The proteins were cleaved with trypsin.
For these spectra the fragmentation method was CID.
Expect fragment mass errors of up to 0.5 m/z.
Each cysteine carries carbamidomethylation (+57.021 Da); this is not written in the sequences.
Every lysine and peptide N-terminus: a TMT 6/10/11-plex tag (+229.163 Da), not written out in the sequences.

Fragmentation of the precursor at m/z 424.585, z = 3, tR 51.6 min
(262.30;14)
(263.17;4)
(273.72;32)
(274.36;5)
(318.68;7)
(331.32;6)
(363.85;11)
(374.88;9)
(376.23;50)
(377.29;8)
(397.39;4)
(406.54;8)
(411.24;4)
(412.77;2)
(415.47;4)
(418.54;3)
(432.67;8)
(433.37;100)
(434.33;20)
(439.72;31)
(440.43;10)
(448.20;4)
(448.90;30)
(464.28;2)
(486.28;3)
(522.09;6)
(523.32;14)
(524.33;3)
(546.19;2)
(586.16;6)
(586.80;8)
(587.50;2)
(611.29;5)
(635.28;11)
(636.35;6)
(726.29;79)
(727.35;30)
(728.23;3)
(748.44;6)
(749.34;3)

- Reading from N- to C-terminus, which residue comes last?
  Lysine, K.

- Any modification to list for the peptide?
  Negative.

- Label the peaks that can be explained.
  376.23 y(1); 433.37 y(2); 273.72 y(3)++; 331.32 y(4)++; 448.20 y(6)++; 464.28 b(2); 611.29 b(3); 726.29 b(4); 363.85 b(4)++; 448.90 b(6)++; 434.33 y(2) isotope; 727.35 b(4) isotope

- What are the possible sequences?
  FSFDLGK
ID confidence: 0.99
Alternative assignments: nothing close

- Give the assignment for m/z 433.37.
  m/z 433.37 is due to y(2), that is, the last 2 residues (GK), charge 1+.

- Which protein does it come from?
  Peptidyl-prolyl cis-trans isomerase FKBP4 (FKBP4, Q02790), residues 77 to 83.

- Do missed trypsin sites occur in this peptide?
  Count: 0.

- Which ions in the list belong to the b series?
  b2, b3, b4 and b6.